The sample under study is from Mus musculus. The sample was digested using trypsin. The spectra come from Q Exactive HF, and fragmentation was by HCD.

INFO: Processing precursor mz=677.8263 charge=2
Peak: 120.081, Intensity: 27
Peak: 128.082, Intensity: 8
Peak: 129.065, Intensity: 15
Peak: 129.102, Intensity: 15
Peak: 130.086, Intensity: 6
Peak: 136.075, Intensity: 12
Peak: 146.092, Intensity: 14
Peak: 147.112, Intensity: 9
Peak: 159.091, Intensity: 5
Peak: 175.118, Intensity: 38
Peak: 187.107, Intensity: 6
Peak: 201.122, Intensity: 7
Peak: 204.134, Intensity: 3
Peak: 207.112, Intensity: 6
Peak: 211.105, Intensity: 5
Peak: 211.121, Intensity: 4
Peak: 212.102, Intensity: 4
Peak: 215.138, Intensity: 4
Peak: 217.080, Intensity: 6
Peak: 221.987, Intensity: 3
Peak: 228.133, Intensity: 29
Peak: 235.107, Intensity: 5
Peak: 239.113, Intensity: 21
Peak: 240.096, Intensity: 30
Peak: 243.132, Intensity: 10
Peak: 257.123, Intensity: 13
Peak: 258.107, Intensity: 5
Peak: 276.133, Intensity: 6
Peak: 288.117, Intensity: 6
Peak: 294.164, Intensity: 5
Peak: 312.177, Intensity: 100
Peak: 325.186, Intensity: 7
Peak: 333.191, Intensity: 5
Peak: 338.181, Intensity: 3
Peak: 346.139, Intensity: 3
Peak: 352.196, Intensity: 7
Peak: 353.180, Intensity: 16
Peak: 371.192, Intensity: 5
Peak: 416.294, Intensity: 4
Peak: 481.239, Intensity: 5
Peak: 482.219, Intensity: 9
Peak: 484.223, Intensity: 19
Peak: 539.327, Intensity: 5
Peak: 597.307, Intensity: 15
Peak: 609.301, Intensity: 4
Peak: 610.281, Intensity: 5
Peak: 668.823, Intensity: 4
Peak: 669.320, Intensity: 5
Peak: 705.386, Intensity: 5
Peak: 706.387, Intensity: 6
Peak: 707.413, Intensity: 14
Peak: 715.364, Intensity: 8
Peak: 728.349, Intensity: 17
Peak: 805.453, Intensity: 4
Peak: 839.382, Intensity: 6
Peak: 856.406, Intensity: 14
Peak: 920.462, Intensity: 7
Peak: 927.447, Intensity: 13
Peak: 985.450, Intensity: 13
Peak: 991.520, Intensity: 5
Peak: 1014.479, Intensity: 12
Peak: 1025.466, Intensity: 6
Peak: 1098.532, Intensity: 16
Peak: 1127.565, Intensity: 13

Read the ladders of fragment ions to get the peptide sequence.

At charge 2+, a precursor m/z of 677.8263 gives a neutral mass of 1353.638 Da.

y series, C-terminal end first, starting from the mass of water plus a proton (19.018):
y1 175.118: +156.100 = R
y2 312.177: +137.059 = H
y4 484.223: +172.046 = tentatively D + G, order unknown
y5 597.307: +113.084 = L/I
y6 728.349: +131.042 = M
y7 856.406: +128.057 = Q
y8 985.450: +129.044 = E
y9 1098.532: +113.082 = L/I
Delta (MH+ - last y): 256.11 = tentatively Q + Q

These singly charged ions give only part of the sequence: <256.11>LEQML<172.046>HR. Each L may be isoleucine.

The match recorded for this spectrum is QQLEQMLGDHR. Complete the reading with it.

- QQ: calculated 256.117, observed 256.11
- GD: calculated 172.048, observed 172.046
Total: 1353.646 Da calculated, 1353.638 Da from the precursor.

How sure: firm
What each peak is: 175.12 y1+, 312.18 y2+, 484.22 y4+, 597.31 y5+, 728.35 y6+, 856.41 y7+, 985.45 y8+, 1098.53 y9+, 257.12 b2+, 294.16 y2-H2O+, 839.38 y7-NH3+, 239.11 b2-H2O+, 240.10 b2-NH3+, 352.20 b3-H2O+, 353.18 b3-NH3+, 481.24 b4-H2O+, 482.22 b4-NH3+, 609.30 b5-H2O+, 610.28 b5-NH3+, 1025.47 b9-H2O+, 668.82 parent-H2O++, 669.32 parent-NH3++, 215.14 internal-LE-CO, 243.13 internal-LE, 258.11 internal-EQ, 371.19 internal-QLE